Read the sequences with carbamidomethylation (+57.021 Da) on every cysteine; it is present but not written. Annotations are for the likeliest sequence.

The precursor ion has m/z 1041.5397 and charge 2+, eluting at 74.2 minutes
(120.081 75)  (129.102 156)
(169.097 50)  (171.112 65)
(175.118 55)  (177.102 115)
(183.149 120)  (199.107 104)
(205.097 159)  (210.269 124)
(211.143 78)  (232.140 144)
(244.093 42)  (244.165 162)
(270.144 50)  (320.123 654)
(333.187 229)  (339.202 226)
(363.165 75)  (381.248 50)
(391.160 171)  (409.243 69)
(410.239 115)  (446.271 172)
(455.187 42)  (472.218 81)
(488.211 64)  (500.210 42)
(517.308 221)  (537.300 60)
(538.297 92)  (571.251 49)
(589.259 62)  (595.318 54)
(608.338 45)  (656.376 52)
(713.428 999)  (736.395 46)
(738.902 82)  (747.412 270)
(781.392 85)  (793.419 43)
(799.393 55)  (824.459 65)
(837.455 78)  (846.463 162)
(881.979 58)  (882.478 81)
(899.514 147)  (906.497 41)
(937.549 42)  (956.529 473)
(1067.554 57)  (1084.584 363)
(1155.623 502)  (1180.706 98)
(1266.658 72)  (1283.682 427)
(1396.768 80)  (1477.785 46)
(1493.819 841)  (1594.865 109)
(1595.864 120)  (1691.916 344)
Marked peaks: 713.428 -> y7; 1493.819 -> y14; 320.123 -> b3; 1155.623 -> y11; 956.529 -> y9; 1283.682 -> y12; 1084.584 -> y10; 1691.916 -> y16; 747.412 -> y14(2+); 333.187 -> y3; 339.202 -> int. PIQ; 517.308 -> y5; 446.271 -> y4; 391.160 -> b4; 846.463 -> y16(2+); 205.097 -> b2; 899.514 -> y8; 232.140 -> y2; 183.149 -> int. PI-CO; 1595.864 -> y15 M+1; 410.239 -> int. PIQA; 177.102 -> a2; 1594.865 -> y15; 199.107 -> int. PT; 538.297 -> int. PIQAQ; 781.392 -> b8-H2O; 738.902 -> y14-NH3(2+); 882.478 -> y8-NH3; 1396.768 -> y13; 211.143 -> int. PI; 837.455 -> y16-H2O(2+); 363.165 -> a4; 120.081 -> imm(F); 1266.658 -> y12-NH3; 409.243 -> int. PTPI; 171.112 -> int. VA; 488.211 -> b5; 589.259 -> b6; 537.300 -> int. PTPIQ; 881.979 -> y17(2+); 1067.554 -> y10-NH3; 799.393 -> b8; 175.118 -> y1; 595.318 -> int. PIQAQG; 270.144 -> int. APT; 381.248 -> int. PVAL; 169.097 -> int. AP; 571.251 -> b6-H2O; 608.338 -> int. PTPIQA
Peptide matches:
* GFDAPTPIQAQGWPVALTGR (99%)
Modified residues: none
Chemical formula: C95H144N26O27
Share of listed intensity explained: 89%

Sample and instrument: The sample derives from Actinia fragacea. Sample details: material: nematocysts; extract: SDT buffer protein extract, trypsin digest. Enzymatic digestion was performed using trypsin. Instrument: Q Exactive HF.